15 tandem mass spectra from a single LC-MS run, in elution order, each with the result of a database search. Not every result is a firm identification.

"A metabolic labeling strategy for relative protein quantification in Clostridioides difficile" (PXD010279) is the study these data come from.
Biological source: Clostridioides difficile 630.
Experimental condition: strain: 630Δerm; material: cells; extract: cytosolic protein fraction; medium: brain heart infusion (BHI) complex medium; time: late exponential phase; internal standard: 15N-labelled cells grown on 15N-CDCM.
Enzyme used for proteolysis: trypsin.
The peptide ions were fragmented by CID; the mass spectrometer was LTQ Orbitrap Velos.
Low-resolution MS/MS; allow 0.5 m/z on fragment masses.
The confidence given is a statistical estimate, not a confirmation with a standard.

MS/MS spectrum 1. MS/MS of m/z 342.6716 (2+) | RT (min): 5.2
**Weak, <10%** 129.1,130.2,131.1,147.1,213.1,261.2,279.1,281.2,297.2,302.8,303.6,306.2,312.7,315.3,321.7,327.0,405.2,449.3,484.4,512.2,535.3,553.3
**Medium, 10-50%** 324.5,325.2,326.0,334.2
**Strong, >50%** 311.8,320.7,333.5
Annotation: no ion series assigned
Suggested sequence: not identified

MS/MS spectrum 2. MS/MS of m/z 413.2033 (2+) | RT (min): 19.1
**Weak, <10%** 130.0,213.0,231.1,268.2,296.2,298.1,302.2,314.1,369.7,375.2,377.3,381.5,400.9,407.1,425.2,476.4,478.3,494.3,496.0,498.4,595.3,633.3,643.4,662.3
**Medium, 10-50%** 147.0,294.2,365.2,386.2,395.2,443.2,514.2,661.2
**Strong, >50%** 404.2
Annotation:
147.0 → y1
294.2 → y2
365.2 → y3
494.3 → y4
595.3 → y5
298.1 → y5^2
231.1 → b2
213.0 → b2-18
314.1 → b3-18
443.2 → b4-18
514.2 → b5-18
661.2 → b6-18
404.2 → prec-18^2
662.3 → b6-18 iso1
Suggested sequence: ETTEAFK
Probability correct: 95%
Not ruled out: none found
Modifications: none; Chemical formula: C36H56N8O14; Bonds covered: 5 of 6; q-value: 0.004

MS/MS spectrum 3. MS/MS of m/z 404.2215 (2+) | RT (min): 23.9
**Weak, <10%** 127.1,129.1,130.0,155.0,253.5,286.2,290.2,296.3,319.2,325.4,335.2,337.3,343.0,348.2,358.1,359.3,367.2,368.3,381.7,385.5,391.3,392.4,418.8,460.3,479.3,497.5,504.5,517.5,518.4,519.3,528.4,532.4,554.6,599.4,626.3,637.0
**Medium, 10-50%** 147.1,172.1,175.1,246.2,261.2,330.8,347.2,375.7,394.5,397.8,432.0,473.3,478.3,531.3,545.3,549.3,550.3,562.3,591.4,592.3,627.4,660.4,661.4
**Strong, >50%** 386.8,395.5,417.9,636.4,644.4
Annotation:
147.1 → y1
246.2 → y2
359.3 → y3
473.3 → y4
636.4 → y5
375.7 → y6^2
172.1 → b2
335.2 → b3
562.3 → b5
661.4 → b6
129.1 → y1-18
130.0 → y1-17
155.0 → b2-17
545.3 → b5-17
644.4 → b6-17
395.5 → prec-18^2
Suggested sequence: GNYNIVK
Probability correct: 95%
Not ruled out: none found
Modifications: none; Chemical formula: C36H58N10O11; Bonds covered: 6 of 6; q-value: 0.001; Organism: Clostridioides difficile

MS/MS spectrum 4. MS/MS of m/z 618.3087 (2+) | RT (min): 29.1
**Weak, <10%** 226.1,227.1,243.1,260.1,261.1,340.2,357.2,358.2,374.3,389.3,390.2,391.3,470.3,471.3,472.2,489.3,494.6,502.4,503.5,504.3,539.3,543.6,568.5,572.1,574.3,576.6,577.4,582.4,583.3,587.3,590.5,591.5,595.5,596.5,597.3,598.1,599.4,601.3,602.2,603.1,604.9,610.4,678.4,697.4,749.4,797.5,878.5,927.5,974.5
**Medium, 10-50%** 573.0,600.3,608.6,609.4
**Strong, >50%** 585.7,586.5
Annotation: no ion series assigned
Suggested sequence: not identified

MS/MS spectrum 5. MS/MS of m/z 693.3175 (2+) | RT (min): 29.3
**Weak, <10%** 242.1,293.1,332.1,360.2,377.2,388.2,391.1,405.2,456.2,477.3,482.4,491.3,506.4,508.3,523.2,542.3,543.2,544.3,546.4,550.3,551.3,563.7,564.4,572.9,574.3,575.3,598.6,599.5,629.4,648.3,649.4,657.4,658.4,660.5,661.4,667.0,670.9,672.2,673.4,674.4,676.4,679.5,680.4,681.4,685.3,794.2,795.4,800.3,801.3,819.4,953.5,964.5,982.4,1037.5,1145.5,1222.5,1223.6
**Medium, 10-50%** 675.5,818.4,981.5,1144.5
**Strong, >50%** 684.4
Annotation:
574.3 → y5
818.4 → y7
981.5 → y8
491.3 → y8^2
1144.5 → y9
572.9 → y9^2
405.2 → b3
672.2 → y6-17
800.3 → y7-18
388.2 → b3-17
551.3 → b4-17
679.5 → b5-18
1222.5 → b10-17
684.4 → prec-18^2
575.3 → y5 iso1
673.4 → y6-17 iso1
819.4 → y7 iso1
982.4 → y8 iso1
1145.5 → y9 iso1
1223.6 → b10-17 iso1
Suggested sequence: QLYYEDNQNAK
Probability correct: 90%
Not ruled out: none found
Modifications: none; Chemical formula: C60H88N16O22; Bonds covered: 4 of 10; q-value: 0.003; Organism: Clostridioides difficile

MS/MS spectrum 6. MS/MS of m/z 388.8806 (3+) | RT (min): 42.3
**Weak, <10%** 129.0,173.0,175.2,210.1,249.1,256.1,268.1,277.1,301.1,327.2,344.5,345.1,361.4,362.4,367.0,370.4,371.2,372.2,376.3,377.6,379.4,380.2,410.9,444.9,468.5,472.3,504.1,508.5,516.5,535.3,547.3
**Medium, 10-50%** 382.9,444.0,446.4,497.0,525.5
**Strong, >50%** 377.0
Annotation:
382.9 → prec-18^3
Suggested sequence: NYEGAIKELK
Probability correct: 55%
Not ruled out: none found

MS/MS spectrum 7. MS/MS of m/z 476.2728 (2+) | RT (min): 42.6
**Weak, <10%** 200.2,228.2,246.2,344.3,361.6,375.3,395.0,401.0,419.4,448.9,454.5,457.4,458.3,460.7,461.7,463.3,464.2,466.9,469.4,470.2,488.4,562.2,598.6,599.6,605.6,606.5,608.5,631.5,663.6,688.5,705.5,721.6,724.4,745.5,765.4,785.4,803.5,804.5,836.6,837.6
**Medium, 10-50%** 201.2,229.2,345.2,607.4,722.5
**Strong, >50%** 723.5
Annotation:
345.2 → y3
723.5 → y6
229.2 → b2
470.2 → b4
607.4 → b5
228.2 → y2-18
705.5 → y6-18
688.5 → b6-18
201.2 → a2
608.5 → b5 iso1
724.4 → y6 iso1
Suggested sequence: EVQLHVAR
Probability correct: 25%
Not ruled out: none found

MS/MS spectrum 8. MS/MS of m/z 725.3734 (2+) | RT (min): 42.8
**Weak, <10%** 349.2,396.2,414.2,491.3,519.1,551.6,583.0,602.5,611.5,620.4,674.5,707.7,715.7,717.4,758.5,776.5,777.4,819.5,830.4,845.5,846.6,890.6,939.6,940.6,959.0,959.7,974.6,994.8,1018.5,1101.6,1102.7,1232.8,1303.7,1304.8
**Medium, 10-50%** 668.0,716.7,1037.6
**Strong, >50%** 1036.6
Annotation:
491.3 → y5
620.4 → y6
776.5 → y8
939.6 → y9
1036.6 → y10
519.1 → y10^2
583.0 → y11^2
611.5 → y12^2
668.0 → y13^2
1101.6 → b11
1303.7 → b13
716.7 → prec-18^2
777.4 → y8 iso1
940.6 → y9 iso1
1037.6 → y10 iso1
1102.7 → b11 iso1
1304.8 → b13 iso1
Suggested sequence: DLGKPYGVEAAMAK
Probability correct: 99%
Not ruled out: none found
Modifications: none; Chemical formula: C64H104N16O20S; Bonds covered: 10 of 13; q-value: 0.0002; Organism: Clostridioides difficile

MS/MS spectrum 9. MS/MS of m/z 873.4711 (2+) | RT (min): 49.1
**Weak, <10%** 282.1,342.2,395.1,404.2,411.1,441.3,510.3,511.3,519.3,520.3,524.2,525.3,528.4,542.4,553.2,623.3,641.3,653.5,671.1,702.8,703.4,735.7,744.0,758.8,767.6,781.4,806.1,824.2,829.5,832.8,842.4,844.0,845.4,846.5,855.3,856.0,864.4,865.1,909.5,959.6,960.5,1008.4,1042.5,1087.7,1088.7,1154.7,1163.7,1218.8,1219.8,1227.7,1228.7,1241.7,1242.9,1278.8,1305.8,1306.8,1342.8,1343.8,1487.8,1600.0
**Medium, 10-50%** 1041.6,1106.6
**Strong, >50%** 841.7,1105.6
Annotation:
404.2 → y4
519.3 → y5
781.4 → y7
909.5 → y8
1105.6 → y10
1218.8 → y11
1305.8 → y12
653.5 → y12^2
702.8 → y13^2
767.6 → y14^2
342.2 → b3
441.3 → b4
528.4 → b5
1227.7 → b11
1342.8 → b12
1087.7 → y10-18
510.3 → b5-18
623.3 → b6-18
511.3 → b5-18 iso1
520.3 → y5 iso1
1106.6 → y10 iso1
1219.8 → y11 iso1
1228.7 → b11 iso1
1306.8 → y12 iso1
1343.8 → b12 iso1
Suggested sequence: VIEVSIPVKM[Oxidation]DDGSIK
Probability correct: 99%
Not ruled out: none found
Modifications: oxidation on M10; Chemical formula: C76H132N18O26S; Bonds covered: 9 of 15; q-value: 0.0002

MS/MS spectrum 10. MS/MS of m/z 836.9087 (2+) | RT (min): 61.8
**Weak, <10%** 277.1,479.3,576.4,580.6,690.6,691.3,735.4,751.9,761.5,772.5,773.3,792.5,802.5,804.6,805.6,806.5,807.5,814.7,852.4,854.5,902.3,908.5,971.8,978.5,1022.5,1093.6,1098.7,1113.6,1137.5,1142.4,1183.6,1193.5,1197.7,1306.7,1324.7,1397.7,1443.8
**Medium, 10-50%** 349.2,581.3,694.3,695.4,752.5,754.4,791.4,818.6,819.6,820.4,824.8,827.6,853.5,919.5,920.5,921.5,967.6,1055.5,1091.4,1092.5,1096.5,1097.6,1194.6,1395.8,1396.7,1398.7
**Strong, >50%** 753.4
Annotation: no ion series assigned
Suggested sequence: no confident match

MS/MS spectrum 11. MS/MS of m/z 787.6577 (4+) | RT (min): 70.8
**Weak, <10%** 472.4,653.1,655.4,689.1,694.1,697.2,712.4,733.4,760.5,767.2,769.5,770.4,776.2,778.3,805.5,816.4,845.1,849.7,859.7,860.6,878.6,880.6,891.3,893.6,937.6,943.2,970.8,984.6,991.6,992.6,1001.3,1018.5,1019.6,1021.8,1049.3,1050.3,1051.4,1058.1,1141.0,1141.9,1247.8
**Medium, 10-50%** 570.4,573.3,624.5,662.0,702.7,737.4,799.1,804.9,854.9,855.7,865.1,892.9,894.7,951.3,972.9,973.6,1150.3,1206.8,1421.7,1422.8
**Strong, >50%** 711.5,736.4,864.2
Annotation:
472.4 → y4
573.3 → y5
736.4 → y6
1051.4 → y9
1247.8 → y11
624.5 → y11^2
864.2 → y16^2
804.9 → y22^3
662.0 → b12^2
1421.7 → b13
711.5 → b13^2
816.4 → b15^2
845.1 → b16^2
894.7 → b17^2
951.3 → b18^2
1049.3 → b20^2
854.9 → y16-18^2
1206.8 → b23^2 or y22^2
737.4 → y6 iso1
1422.8 → b13 iso1
Suggested sequence: GYVSAEENKTENVPIGVLPVDSIYTPVEK
Probability correct: 99%
Not ruled out: none found
Modifications: none; Chemical formula: C141H223N33O48; Bonds covered: 11 of 28; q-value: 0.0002; Organism: Clostridioides difficile

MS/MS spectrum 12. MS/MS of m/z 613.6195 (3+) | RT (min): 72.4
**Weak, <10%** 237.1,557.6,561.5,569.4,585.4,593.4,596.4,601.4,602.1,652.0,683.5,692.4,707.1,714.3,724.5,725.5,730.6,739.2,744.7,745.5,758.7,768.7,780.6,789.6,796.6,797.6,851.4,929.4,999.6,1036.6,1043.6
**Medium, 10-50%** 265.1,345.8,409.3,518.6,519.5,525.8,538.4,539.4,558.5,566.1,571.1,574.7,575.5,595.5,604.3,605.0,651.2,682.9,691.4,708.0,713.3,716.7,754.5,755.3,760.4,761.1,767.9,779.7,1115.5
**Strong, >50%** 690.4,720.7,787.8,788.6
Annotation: no ion series assigned
Suggested sequence: none found

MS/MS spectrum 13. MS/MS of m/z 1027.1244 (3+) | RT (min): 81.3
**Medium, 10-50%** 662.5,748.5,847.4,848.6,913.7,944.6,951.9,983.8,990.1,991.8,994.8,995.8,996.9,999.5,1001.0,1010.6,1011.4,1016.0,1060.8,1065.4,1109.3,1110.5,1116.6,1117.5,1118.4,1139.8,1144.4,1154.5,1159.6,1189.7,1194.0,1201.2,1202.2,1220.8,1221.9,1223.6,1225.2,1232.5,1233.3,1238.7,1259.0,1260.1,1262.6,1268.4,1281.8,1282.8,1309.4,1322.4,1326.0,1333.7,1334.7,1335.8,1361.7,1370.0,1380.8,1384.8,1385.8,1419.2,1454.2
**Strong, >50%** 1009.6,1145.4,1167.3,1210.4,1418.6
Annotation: no ion series assigned
Suggested sequence: unknown

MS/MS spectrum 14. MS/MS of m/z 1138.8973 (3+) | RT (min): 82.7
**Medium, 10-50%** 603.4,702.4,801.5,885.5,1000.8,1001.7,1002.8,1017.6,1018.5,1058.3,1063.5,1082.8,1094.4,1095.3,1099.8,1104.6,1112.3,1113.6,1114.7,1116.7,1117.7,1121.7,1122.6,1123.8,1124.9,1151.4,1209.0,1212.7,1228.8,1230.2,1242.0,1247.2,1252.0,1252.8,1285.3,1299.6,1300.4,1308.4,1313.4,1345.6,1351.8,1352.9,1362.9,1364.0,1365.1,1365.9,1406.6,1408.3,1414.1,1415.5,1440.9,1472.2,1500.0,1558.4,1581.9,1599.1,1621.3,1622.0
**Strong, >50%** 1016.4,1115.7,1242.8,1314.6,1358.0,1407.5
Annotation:
603.4 → y5
702.4 → y6
801.5 → y7
1001.7 → y9
1115.7 → y10
1228.8 → y11
885.5 → b8
1016.4 → b9
1113.6 → b10
1094.4 → b20^2
1621.3 → b30^2
1017.6 → b9 iso1
1114.7 → b10 iso1
1116.7 → y10 iso1
Suggested sequence: LPEGIEM[Oxidation]VMPGDNVTMEVDLINSIVVEEGLR
Probability correct: 75%
Not ruled out: LPEGIEMVM[Oxidation]PGDNVTMEVDLINSIVVEEGLR - 15%
The site of the modification is ambiguous.
Organism: Clostridioides difficile

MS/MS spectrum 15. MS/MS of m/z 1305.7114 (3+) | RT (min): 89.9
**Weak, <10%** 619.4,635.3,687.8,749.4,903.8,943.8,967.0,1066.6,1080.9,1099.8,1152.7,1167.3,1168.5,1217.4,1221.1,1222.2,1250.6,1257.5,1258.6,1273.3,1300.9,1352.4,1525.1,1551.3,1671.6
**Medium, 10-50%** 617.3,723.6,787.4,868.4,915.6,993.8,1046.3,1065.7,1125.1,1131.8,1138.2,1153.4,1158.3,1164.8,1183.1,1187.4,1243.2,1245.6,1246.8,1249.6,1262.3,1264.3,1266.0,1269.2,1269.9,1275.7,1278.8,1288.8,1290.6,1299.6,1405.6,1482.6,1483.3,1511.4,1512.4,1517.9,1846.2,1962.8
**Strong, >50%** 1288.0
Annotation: no ion series assigned
Suggested sequence: not identified